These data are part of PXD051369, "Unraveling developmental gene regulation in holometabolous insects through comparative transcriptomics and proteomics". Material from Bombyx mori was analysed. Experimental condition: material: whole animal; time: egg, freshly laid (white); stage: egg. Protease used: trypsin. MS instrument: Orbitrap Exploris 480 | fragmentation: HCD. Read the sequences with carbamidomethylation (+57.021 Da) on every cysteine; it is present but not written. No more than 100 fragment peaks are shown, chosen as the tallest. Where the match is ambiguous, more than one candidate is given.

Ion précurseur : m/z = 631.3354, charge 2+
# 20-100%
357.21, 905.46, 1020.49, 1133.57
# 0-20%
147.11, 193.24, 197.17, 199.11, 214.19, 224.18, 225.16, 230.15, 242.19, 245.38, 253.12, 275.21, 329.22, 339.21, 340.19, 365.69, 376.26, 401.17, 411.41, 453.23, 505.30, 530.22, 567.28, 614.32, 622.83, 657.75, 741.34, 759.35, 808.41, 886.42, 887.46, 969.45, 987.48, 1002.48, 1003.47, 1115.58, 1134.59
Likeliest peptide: KLDPSSEETKK (prob. 0.99)
PTMs: none | Molecular formula: C53H92N14O21 | Calculated monoisotopic mass: 1260.6561 Da | Precursor mass error: +0.1 ppm | Matched intensity: 81% | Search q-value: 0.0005 | Neutral mass: 1260.656 Da
Ion assignments:
147.11  y1
214.19  a2
224.18  b2-H2O
225.16  b2-NH3
230.15  internal TK
242.19  b2
275.21  y2
329.22  a3
339.21  b3-H2O
340.19  b3-NH3
357.21  b3
376.26  y3
401.17  internal PSSE
453.23  y8++
505.30  y4
567.28  y10++
622.83  p-NH3++
808.41  y7
886.42  b8
887.46  y8-H2O
905.46  y8
969.45  b9-H2O
987.48  b9
1002.48  y9-H2O
1003.47  y9-NH3
1020.49  y9
1115.58  b10
1133.57  y10